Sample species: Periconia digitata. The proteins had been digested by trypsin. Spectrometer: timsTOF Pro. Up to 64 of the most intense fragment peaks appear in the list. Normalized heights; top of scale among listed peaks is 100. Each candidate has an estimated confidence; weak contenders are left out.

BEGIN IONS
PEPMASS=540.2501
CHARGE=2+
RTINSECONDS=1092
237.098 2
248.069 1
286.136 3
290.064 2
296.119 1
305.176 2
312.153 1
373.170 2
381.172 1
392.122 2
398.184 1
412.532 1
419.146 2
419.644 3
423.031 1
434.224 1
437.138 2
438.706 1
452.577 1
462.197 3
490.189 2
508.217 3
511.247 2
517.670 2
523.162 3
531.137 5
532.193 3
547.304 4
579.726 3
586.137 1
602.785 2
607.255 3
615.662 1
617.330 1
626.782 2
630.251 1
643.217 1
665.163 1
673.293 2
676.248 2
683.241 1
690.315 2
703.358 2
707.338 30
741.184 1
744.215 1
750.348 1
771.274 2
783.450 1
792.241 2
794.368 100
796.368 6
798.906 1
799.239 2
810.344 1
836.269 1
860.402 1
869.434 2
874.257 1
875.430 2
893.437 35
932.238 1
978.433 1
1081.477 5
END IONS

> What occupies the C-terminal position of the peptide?
K, lysine.

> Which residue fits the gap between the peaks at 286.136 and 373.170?
Gap: 87.034 | Match: serine (S) | Residue mass: 87.032

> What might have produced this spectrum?
DAVSC[Carbamidomethyl]LESAK
Confidence: very high, 99%

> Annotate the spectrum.
ion	m/z
int SC[Carbamidomethyl]	248.069
b3	286.136
y3	305.176
b4	373.170
y4	434.224
y8-NH3²⁺	438.706
y5	547.304
y6-NH3	690.315
y6	707.338
y7	794.368
y8-H2O	875.430
y8	893.437

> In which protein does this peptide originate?
PAS domain-containing protein (PDIGIT_LOCUS10249, A0A9W4UJ56), residues 200 to 209.